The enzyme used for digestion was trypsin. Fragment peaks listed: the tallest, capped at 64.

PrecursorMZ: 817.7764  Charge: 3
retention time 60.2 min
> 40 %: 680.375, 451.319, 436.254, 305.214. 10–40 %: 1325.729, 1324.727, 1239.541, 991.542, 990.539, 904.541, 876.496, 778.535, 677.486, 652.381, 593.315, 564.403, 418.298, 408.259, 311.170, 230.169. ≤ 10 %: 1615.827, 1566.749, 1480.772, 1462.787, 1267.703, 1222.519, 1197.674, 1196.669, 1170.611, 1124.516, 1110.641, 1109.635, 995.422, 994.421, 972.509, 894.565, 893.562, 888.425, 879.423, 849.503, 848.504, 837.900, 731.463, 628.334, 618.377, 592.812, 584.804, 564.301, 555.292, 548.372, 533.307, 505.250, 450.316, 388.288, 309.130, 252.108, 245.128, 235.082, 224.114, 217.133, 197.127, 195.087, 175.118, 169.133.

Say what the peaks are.
451.319 is y1 | 564.403 is y2 | 677.486 is y3 | 778.535 is y4 | 893.562 is y5 | 1109.635 is y7 | 1196.669 is y8 | 1267.703 is y9 | 1324.727 is y10 | 436.254 is b1 | 533.307 is b2 | 680.375 is b3 | 876.496 is b5 | 990.539 is b6 | 564.301 is b7 2+ | 592.812 is b8 2+ | 628.334 is b9 2+ | 555.292 is b7-H2O 2+ | 408.259 is a1 | 652.381 is a3 | 848.504 is a5 | 169.133 is internal PV-CO | 195.087 is internal HG | 197.127 is internal PV | 217.133 is internal PF-CO | 224.114 is internal NH-CO | 245.128 is internal PF | 252.108 is internal NH | 309.130 is internal NHG | 311.170 is internal PVN | 505.250 is internal PVNHG | 305.214 is whole tag | 991.542 is b6 iso1 | 1197.674 is y8 iso1 | 1325.729 is y10 iso1

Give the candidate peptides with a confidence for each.
(tmtpro)-MPFPVNHGASSEDTLLK(tmtpro) - 99%

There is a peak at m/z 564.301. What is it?
For m/z 564.301, the assignment is b7 2+: the first 7 residues (MPFPVNH), charge 2+.

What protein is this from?
Ubiquitin carboxyl-terminal hydrolase isozyme L1 (UCHL1, P09936), residues 179 to 195.

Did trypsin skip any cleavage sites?
Zero.